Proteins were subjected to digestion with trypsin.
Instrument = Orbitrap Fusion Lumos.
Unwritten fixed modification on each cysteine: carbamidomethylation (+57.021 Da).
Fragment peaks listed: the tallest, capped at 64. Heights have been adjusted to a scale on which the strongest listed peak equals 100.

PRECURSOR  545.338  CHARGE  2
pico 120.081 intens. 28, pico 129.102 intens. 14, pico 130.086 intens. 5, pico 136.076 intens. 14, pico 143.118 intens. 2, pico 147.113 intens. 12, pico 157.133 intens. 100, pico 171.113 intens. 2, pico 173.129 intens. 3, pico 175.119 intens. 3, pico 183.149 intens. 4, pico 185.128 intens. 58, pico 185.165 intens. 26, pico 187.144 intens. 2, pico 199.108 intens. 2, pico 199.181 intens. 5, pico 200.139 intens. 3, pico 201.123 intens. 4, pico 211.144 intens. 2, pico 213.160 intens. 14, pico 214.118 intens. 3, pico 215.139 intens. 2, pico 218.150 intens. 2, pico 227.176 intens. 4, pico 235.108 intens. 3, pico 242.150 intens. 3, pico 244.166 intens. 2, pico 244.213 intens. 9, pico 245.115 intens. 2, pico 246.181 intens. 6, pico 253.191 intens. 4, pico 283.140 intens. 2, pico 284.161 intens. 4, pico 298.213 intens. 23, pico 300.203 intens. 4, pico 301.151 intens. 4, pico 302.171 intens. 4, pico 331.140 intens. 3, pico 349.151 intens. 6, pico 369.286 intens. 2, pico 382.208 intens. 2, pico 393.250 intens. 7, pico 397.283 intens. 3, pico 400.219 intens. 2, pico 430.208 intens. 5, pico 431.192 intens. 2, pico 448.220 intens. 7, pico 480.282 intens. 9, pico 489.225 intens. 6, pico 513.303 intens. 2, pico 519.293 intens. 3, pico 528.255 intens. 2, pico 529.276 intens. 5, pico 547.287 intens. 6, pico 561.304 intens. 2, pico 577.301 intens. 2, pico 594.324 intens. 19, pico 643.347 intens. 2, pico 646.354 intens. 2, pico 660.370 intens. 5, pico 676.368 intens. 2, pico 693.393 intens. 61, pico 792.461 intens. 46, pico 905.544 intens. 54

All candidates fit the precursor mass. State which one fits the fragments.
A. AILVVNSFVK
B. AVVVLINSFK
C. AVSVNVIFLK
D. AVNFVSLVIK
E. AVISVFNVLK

A; AILVVNSFVK. Counting the matched b and y ions gives 11 for A, 2 for B, 2 for C, 2 for D and 2 for E.

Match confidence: secure, 99%
Peak assignments:
147.113	y1
246.181	y2
393.250	y3
480.282	y4
594.324	y5
693.393	y6
792.461	y7
905.544	y8
185.128	b2
298.213	b3
397.283	b4
129.102	y1-H2O
130.086	y1-NH3
577.301	y5-NH3
676.368	y6-NH3
157.133	a2
369.286	a4
185.165	LV-CO internal
199.181	IL-CO internal
213.160	LV internal
214.118	VN internal
227.176	IL internal
235.108	SF internal
283.140	VNS-H2O internal
301.151	VNS internal
331.140	NSF-H2O internal
349.151	NSF internal
400.219	VVNS internal
448.220	VNSF internal
120.081	imm F